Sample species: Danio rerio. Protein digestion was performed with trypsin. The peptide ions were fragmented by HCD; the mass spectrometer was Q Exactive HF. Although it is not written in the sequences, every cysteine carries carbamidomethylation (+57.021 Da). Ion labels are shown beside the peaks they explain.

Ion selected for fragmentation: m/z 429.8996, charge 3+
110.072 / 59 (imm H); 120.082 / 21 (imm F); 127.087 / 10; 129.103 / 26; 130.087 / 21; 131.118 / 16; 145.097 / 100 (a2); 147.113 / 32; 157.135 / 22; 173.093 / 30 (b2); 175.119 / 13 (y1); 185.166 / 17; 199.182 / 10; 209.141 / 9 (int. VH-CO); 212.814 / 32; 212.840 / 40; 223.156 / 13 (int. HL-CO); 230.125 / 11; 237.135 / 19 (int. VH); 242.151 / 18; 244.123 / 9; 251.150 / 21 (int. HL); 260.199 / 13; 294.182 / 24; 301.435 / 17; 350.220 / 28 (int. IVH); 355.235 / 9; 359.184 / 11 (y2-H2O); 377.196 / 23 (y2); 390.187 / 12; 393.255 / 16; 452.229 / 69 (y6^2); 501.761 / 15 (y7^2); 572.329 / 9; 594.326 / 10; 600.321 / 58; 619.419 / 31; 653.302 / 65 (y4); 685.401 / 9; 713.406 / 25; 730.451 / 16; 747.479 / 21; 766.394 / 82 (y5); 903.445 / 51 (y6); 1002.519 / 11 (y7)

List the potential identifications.
TAIVHLFEW[+15.9949]R
Chance of being right: 0.90

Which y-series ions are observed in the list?
y1, y2, y4, y5, y6 and y7.

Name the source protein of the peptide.
Alpha-amylase (amy2a, Q6P5J0), residues 26 to 35.

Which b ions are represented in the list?
b2.